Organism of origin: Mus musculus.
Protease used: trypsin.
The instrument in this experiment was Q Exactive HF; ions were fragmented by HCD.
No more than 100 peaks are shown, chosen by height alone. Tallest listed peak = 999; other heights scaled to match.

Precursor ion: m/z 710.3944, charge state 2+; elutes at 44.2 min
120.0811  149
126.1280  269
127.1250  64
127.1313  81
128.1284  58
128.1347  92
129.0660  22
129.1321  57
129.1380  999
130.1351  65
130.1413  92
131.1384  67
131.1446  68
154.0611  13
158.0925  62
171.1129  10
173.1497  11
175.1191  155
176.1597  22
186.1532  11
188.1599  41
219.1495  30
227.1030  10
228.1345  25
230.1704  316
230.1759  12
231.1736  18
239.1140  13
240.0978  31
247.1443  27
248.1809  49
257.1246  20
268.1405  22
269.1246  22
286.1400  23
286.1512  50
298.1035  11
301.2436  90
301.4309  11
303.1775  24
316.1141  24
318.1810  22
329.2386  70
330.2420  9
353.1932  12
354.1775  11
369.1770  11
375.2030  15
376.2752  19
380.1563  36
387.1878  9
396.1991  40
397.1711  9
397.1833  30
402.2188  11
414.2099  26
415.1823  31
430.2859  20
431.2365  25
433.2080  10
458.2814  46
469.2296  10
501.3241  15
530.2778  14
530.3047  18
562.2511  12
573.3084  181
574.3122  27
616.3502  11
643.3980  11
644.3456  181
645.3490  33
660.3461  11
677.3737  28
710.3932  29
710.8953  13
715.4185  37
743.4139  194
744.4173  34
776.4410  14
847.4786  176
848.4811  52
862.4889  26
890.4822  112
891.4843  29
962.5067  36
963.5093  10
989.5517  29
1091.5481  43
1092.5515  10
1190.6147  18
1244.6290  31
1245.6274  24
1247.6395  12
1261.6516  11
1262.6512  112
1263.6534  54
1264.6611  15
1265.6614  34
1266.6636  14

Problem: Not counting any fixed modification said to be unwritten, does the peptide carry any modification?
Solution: Yes, list a TMT 6/10/11-plex tag on the N-terminus.

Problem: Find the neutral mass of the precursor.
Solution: 1418.774 Da, calculated as (m/z − 1.00728) × 2.

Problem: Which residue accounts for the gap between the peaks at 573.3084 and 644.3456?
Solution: The peaks are 71.0372 apart, matching alanine (A) with residue mass 71.0371.

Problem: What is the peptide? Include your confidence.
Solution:
  (+229.16)-VEDAVFVQQR	confident, 99%

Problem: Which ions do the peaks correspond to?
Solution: 175.1191 -> y(1), 303.1775 -> y(2), 431.2365 -> y(3), 530.3047 -> y(4), 677.3737 -> y(5), 776.4410 -> y(6), 847.4786 -> y(7), 962.5067 -> y(8), 1091.5481 -> y(9), 329.2386 -> b(1), 458.2814 -> b(2), 573.3084 -> b(3), 644.3456 -> b(4), 743.4139 -> b(5), 890.4822 -> b(6), 989.5517 -> b(7), 158.0925 -> y(1)-NH3, 286.1512 -> y(2)-NH3, 414.2099 -> y(3)-NH3, 660.3461 -> y(5)-NH3, 301.2436 -> a(1), 430.2859 -> a(2), 616.3502 -> a(4), 715.4185 -> a(5), 862.4889 -> a(6), 710.3932 -> precursor 2+, 171.1129 -> internal AV, 219.1495 -> internal VF-CO, 228.1345 -> internal VQ, 247.1443 -> internal VF, 257.1246 -> internal QQ, 286.1400 -> internal DAV, 298.1035 -> internal EDA-H2O, 316.1141 -> internal EDA, 318.1810 -> internal AVF, 375.2030 -> internal FVQ, 415.1823 -> internal EDAV, 433.2080 -> internal DAVF, 120.0811 -> imm. F, 230.1704 -> whole tag, 126.1280 -> reporter ion, 127.1250 -> reporter ion, 127.1313 -> reporter ion, 128.1284 -> reporter ion, 128.1347 -> reporter ion, 129.1321 -> reporter ion, 129.1380 -> reporter ion, 130.1351 -> reporter ion, 130.1413 -> reporter ion, 131.1384 -> reporter ion, 131.1446 -> reporter ion, 231.1736 -> whole tag isotope, 330.2420 -> b(1) isotope, 574.3122 -> b(3) isotope, 645.3490 -> b(4) isotope, 710.8953 -> precursor 2+ isotope, 744.4173 -> b(5) isotope, 848.4811 -> y(7) isotope, 891.4843 -> b(6) isotope, 963.5093 -> y(8) isotope, 1092.5515 -> y(9) isotope

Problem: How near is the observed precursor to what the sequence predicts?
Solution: From the calculated m/z, 710.3933, an error of +1.5 ppm follows.